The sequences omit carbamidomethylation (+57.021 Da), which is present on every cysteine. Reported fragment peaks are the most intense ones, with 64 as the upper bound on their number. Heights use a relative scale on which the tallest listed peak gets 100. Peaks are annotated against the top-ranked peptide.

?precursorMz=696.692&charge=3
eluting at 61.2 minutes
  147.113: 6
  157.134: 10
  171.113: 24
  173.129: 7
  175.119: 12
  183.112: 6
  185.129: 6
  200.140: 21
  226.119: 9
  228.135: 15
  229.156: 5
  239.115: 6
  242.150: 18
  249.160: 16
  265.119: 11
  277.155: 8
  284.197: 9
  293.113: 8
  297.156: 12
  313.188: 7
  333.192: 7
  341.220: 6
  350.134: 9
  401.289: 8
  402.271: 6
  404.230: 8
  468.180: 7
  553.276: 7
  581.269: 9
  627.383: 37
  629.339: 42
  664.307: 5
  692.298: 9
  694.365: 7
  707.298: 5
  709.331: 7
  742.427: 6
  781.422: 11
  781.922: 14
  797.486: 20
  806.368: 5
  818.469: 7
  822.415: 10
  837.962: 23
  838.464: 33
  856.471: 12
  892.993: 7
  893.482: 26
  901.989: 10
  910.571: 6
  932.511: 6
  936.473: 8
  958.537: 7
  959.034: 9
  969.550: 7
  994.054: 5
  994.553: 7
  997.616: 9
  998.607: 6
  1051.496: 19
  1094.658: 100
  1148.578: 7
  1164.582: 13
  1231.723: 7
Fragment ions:
147.113  y1
249.160  a2
277.155  b2
333.192  y2
404.230  y3
629.339  y5
707.298  b6
742.427  y6
806.368  b7
856.471  y7
969.550  y8
Candidates:
1. YLNSDNVQNALNIPQAWK (confidence 0.99)
Modifications: none
Molecular formula: C93H142N26O29
Theoretical neutral mass: 2087.0436 Da
Matched intensity: 15%
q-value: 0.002
Probably mixed in: VAIQLNDTHPSIGIPELIR (3+), giving b2 171.113, y1 175.119, b3 284.197, y3 401.289, y5 627.383, y7 797.486, y8 910.571, y10 1094.658, y11 1231.723

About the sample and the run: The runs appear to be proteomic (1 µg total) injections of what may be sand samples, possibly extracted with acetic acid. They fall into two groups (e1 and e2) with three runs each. Enzymatic digestion was performed using trypsin. The experiment used HCD for fragmentation.